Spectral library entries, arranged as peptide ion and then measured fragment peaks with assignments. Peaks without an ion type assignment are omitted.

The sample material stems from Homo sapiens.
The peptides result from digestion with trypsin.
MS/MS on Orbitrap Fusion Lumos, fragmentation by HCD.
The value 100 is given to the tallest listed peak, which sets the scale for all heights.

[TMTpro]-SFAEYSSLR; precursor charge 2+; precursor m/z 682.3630
- 120.0806: 4 [imm(F)]
- 136.0753: 36 [imm(Y)]
- 157.1081: 4 [y1-H2O]
- 158.0918: 19 [y1-NH3]
- 175.1183: 98 [y1]
- 271.1756: 20 [y2-NH3]
- 288.2016: 13 [y2]
- 305.2135: 17 [tag ion]
- 348.1557: 8 [int FAE]
- 358.2072: 16 [y3-NH3]
- 375.2341: 11 [y3]
- 392.2457: 34 [b1]
- 445.2387: 7 [y4-NH3]
- 462.2654: 11 [y4]
- 511.3192: 7 [a2]
- 539.3135: 24 [b2]
- 608.3026: 13 [y5-NH3]
- 610.3516: 36 [b3]
- 625.3290: 97 [y5]
- 673.3570: 27 [parent-H2O^2]
- 711.3991: 13 [a4]
- 739.3939: 100 [b4]
- 754.3705: 15 [y6]
- 825.4095: 21 [y7]
- 874.4623: 5 [a5]
- 902.4565: 28 [b5]
- 955.4514: 5 [y8-NH3]
- 971.4766: 9 [b6-H2O]
- 972.4767: 40 [y8]
- 989.4893: 25 [b6]
- 1058.5100: 35 [b7-H2O]
- 1076.5201: 22 [b7]
- 1171.5858: 10 [b8-H2O]
ID confidence: almost certain, 99%

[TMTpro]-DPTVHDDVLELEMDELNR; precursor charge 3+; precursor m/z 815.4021
- 110.0711: 22 [imm(H)]
- 175.1184: 6 [y1]
- 215.1018: 2 [int DV]
- 243.1337: 2 [int LE]
- 253.0925: 8 [int HD]
- 272.1346: 4 [y2-NH3]
- 289.1615: 3 [y2]
- 368.1193: 14 [int HDD]
- 402.2463: 6 [y3]
- 420.2410: 45 [b1]
- 427.7380: 12 [b5^2]
- 443.2126: 2 [int DDVL]
- 467.1878: 6 [int VHDD]
- 485.2512: 16 [b6^2]
- 531.2878: 20 [y4]
- 533.7604: 3 [b7-H2O^2]
- 542.7648: 100 [b7^2]
- 550.2608: 4 [int PTVHD]
- 583.2946: 2 [b8-H2O^2]
- 592.2991: 35 [b8^2]
- 600.3311: 5 [b3-H2O]
- 618.3416: 17 [b3]
- 646.3152: 7 [y5]
- 648.8412: 14 [b9^2]
- 665.2886: 10 [int PTVHDD]
- 689.4144: 12 [a4]
- 699.3996: 4 [b4-H2O]
- 713.3624: 17 [b10^2]
- 717.4098: 38 [b4]
- 769.9041: 3 [b11^2]
- 777.3550: 14 [y6]
- 834.4244: 3 [b12^2]
- 864.3972: 5 [y14^2]
- 888.3873: 2 [y7-H2O]
- 906.3973: 23 [y7]
- 1012.9816: 6 [y17^2]
- 1019.4812: 32 [y8]
- 1084.5232: 2 [b7]
- 1130.5120: 7 [y9-H2O]
- 1148.5244: 35 [y9]
- 1261.6086: 42 [y10]
- 1360.6771: 12 [y11]
- 1475.7045: 14 [y12]
- 1590.7317: 15 [y13]
- 1727.7931: 5 [y14]
ID confidence: almost certain, 99%

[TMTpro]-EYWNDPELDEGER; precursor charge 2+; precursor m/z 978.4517
- 175.1186: 8 [y1]
- 361.1824: 7 [y3]
- 434.2567: 13 [b1]
- 490.2249: 22 [y4]
- 597.3204: 7 [b2]
- 718.3353: 7 [y6]
- 944.4307: 100 [y8]
- 1012.4684: 34 [b5]
ID confidence: almost certain, 99%

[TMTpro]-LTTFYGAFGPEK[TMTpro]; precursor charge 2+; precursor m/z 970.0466
- 120.0806: 8 [imm(F)]
- 305.2139: 37 [tag ion]
- 350.1712: 7 [int TTF]
- 390.3028: 29 [a1]
- 418.2979: 89 [b1]
- 451.3195: 72 [y1]
- 519.3446: 37 [b2]
- 602.3843: 13 [b3-H2O]
- 620.3918: 30 [b3]
- 677.4140: 65 [y3]
- 734.4355: 100 [y4]
- 739.4657: 19 [a4]
- 749.4506: 13 [b4-H2O]
- 767.4612: 37 [b4]
- 881.5051: 40 [y5]
- 882.5075: 43 [y5 M+1]
- 930.5241: 34 [b5]
- 931.5281: 37 [b5 M+1]
- 952.5383: 24 [y6]
- 961.5388: 27 [parent-NH3^2]
- 987.5475: 21 [b6]
- 1009.5617: 48 [y7]
- 1058.5830: 33 [b7]
- 1172.6245: 19 [y8]
- 1205.6486: 8 [b8]
- 1262.6743: 13 [b9]
ID confidence: almost certain, 99%

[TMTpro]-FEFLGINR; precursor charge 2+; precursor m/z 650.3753
- 120.0805: 15 [imm(F)]
- 158.0921: 7 [y1-NH3]
- 175.1182: 60 [y1]
- 272.1342: 35 [y2-NH3]
- 289.1609: 12 [y2]
- 305.2133: 27 [tag ion]
- 424.2868: 9 [a1]
- 452.2830: 22 [b1]
- 459.2662: 17 [y4]
- 555.3218: 10 [y5-NH3]
- 572.3491: 15 [y5]
- 581.3242: 34 [b2]
- 641.3663: 13 [parent-H2O^2]
- 641.8600: 18 [parent-NH3^2]
- 700.3970: 8 [a3]
- 719.4185: 56 [y6]
- 728.3928: 50 [b3]
- 841.4747: 30 [b4]
- 848.4602: 34 [y7]
- 898.4971: 100 [b5]
- 1011.5840: 12 [b6]
ID confidence: almost certain, 99%